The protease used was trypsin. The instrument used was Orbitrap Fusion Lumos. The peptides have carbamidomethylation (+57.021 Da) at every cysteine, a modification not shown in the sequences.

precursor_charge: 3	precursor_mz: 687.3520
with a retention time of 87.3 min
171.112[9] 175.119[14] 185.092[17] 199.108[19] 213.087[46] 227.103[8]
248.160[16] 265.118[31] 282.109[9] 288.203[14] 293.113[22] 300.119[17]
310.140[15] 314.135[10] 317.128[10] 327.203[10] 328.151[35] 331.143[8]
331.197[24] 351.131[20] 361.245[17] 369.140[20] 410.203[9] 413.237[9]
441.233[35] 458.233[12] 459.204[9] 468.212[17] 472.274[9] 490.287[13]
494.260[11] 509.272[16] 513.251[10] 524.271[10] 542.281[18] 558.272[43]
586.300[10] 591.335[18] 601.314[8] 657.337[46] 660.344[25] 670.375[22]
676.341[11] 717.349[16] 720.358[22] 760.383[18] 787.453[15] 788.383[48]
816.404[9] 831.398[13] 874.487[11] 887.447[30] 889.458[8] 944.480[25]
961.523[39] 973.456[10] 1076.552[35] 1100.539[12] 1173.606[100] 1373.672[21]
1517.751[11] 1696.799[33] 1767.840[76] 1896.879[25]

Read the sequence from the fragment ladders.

Precursor at m/z 687.3520 and 3+, hence neutral mass 2059.034 Da.

Here is the y series, read from the C-terminus and starting from water plus a proton (19.018):
y2 248.160: +229.142 = maybe K + T; order not shown
y3 361.245: +113.085 = L/I
y4 490.287: +129.042 = E
y5 591.335: +101.048 = T
y7 787.453: +196.118 = maybe P + V; order not shown
y8 874.487: +87.034 = S
y9 961.523: +87.036 = S
y10 1076.552: +115.029 = D
y11 1173.606: +97.054 = P
Gap between the last y ion and the whole peptide (MH+): 886.44 = an open gap

b series, N-terminal end first, starting from the mass of a proton (1.007):
b ion 331.143: +330.136 = an open gap
b ion 459.204: +128.061 = Q
b ion 558.272: +99.068 = V
b ion 657.337: +99.065 = V
b ion 788.383: +131.046 = M
b ion 887.447: +99.064 = V

Sequence with mass gaps: <gap 330.136>QVVMVPDSS<gap 196.118>TEL<gap 229.142>. Mass does not tell L from I, so L stands for either.

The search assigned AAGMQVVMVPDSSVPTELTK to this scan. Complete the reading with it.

330.136: AAGM, 330.136 by calculation
196.118: VP, 196.121 by calculation
229.142: TK, 229.143 by calculation
Total: 2059.033 Da calculated, 2059.034 Da from the precursor.

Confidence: almost certain
Peak labels:
m/z 248.160: y2+
m/z 282.109: PDS-H2O internal
m/z 300.119: PDS internal
m/z 310.140: PTE-H2O internal
m/z 317.128: GMQ internal
m/z 327.203: QVV internal
m/z 328.151: PTE internal
m/z 331.143: b4+
m/z 361.245: y3+
m/z 441.233: PTEL internal
m/z 459.204: b5+
m/z 472.274: y4-H2O+
m/z 490.287: y4+
m/z 542.281: PTELT internal
m/z 558.272: b6+
m/z 591.335: y5+
m/z 657.337: b7+
m/z 670.375: y6-H2O+
m/z 760.383: a8+
m/z 787.453: y7+
m/z 788.383: b8+
m/z 874.487: y8+
m/z 887.447: b9+
m/z 944.480: y9-NH3+
m/z 961.523: y9+
m/z 1076.552: y10+
m/z 1173.606: y11+